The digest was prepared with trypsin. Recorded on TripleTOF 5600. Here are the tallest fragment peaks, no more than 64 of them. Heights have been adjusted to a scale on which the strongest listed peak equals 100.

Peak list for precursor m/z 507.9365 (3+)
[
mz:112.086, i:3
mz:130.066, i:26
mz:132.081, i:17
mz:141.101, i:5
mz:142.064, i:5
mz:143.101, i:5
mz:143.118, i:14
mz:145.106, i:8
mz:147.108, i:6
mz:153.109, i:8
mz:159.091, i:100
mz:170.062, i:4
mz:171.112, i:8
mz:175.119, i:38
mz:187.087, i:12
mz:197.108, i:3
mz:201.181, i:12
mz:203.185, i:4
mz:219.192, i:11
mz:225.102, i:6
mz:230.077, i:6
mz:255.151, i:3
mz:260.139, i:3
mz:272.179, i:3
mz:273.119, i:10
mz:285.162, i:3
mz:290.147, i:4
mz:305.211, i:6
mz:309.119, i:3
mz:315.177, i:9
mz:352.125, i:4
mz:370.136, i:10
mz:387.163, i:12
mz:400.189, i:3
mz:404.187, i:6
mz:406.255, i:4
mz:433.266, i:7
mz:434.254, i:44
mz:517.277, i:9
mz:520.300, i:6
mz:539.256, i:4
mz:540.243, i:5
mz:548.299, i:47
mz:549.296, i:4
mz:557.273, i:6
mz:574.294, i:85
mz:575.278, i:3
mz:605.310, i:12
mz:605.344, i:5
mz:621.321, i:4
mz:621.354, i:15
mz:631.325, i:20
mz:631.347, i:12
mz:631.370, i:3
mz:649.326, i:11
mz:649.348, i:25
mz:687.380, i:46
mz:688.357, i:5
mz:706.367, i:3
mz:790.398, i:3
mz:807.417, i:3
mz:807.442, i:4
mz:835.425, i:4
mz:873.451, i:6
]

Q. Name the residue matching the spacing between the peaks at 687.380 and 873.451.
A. The gap comes to 186.071. The residue that fits is tryptophan (W), residue mass 186.079.

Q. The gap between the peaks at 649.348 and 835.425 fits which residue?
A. The interval measures 186.077 and matches tryptophan (W), residue mass 186.079.

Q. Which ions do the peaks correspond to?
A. imm(W) 159.091, y5 574.294, b2 548.299, y6 687.380, b1 434.254, y1 175.119, b3 649.348, b3-18 631.325, a3 621.354, internal IG-28 143.118, y3-17 387.163, y2-17 273.119, y4 517.277, internal IG 171.112, a2 520.300, y5-17 557.273, y7 873.451, internal ND 230.077, intact tag 305.211, y3 404.187, a1 406.255, y2 290.147, b4 835.425, imm(R-17) 112.086

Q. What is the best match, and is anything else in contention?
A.
- (itraq8)-ENTWIGLNDR 99%

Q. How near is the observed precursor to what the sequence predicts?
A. The computed m/z is 507.9369; the error is therefore -0.9 ppm.